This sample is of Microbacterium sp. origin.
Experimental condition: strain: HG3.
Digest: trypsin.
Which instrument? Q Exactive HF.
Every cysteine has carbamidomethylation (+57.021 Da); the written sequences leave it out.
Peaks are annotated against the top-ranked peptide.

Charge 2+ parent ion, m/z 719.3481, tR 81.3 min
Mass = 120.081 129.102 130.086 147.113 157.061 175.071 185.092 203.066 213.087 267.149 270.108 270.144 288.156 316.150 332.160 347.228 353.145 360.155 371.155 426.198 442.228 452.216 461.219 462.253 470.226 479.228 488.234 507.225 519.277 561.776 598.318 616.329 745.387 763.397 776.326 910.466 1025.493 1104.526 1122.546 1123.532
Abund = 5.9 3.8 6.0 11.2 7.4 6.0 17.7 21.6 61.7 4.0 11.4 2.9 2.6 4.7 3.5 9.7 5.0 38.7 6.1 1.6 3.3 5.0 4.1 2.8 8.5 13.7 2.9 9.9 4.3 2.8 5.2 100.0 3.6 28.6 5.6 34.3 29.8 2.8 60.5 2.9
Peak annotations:
y1 +K 147.11
y3 +TV 347.23
y4 +D 462.25
y5 +G 519.28
y6 +P 616.33
y7 +F 763.40
y8 +F 910.47
y9 +D 1025.49
y10 +P 1122.55
y10^2 561.78
b2 +SD 203.07
b3 +I 316.15
y1-H2O 129.10
y1-NH3 130.09
y6-H2O 598.32
y7-H2O 745.39
y10-H2O 1104.53
a2 175.07
a3 288.16
internal PD-CO 185.09
internal PD 213.09
internal PGD 270.11
internal PDF 360.16
internal PGDT 371.16
internal PGDTV 470.23
internal PDFF 507.23
imm(F) 120.08
Candidate: SDIPDFFPGDTVK
Conf.: 99%
Elemental formula: C66H96N14O22
Monoisotopic mass: 1436.6824 Da
Precursor mass error: -0.5 ppm
Backbone bonds with an ion: 10 of 12
Precursor neutral mass: 1436.682 Da
Order not fixed by the main ion series: S1-D2, T11-V12